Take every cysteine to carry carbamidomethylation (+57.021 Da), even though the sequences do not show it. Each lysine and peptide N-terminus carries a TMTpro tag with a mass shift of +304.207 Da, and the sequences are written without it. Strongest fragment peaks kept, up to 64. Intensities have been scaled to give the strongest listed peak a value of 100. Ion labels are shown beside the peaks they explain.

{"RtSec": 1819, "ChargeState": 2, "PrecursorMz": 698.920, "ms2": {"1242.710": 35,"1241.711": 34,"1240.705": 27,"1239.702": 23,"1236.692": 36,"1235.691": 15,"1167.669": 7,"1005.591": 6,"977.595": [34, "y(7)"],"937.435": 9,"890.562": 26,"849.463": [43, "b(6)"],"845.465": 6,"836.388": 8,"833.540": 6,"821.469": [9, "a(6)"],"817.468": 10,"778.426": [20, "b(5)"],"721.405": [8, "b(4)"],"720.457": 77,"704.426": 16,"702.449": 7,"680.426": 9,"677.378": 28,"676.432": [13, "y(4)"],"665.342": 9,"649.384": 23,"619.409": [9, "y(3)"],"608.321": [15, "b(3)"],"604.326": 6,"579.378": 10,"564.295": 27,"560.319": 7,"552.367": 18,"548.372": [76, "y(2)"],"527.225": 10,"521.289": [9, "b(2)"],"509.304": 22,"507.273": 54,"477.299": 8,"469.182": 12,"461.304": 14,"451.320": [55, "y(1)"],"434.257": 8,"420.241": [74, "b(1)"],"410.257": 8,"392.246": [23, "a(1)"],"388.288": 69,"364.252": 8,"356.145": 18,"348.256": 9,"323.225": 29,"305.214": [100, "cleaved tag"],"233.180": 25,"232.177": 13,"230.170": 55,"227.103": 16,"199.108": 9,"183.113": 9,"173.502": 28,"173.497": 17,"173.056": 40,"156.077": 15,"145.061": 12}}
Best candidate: DTSLGAPK (prob. 0.99)
Modifications: only the fixed ones; Theoretical neutral mass: 1395.8219 Da; Bond coverage: 7 of 7; Protein match: GATOR1 complex protein DEPDC5 (Depdc5, A0A8I5YBC5); Location: 440-447

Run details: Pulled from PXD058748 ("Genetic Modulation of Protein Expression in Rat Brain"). Sample from Rattus norvegicus. The digesting enzyme was trypsin. Acquisition details: instrument Orbitrap Fusion, fragmentation HCD.